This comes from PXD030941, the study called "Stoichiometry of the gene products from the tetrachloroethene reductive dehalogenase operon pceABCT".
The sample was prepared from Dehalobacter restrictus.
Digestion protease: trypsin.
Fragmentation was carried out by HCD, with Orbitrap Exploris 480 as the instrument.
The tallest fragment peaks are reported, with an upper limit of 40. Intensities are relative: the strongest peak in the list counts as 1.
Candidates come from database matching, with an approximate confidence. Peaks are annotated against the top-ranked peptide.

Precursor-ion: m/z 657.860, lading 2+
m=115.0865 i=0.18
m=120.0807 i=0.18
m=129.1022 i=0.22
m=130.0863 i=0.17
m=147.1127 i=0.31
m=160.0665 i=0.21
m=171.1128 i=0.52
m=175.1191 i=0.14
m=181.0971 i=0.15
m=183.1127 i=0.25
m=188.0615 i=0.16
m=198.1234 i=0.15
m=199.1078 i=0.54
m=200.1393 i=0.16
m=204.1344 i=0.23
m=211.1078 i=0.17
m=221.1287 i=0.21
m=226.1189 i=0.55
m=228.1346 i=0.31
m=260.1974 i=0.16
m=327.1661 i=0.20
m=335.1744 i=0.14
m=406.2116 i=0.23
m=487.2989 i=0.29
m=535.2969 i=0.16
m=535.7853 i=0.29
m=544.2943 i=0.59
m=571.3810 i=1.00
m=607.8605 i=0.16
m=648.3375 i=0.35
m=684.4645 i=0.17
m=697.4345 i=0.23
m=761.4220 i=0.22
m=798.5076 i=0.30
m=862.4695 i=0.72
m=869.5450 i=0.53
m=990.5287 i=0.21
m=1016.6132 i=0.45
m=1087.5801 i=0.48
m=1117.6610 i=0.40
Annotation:
y1-H2O	129.1022
y1-NH3	130.0863
y1	147.1127
a2	200.1393
y2	204.1344
b2-NH3	211.1078
b2	228.1346
internal-PQT	327.1661
y3	335.1744
y4	406.2116
y10-NH3++	535.7853
y10++	544.2943
y6	648.3375
y7	761.4220
y8	862.4695
y9	990.5287
y10	1087.5801
Candidates: {"LNPQTILEAMGK": "99%"}
Bond coverage: 9 of 11 | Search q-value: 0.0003 | From protein: Acetolactate synthase (ilvB, A0A857DJV9) | Organism: Dehalobacter restrictus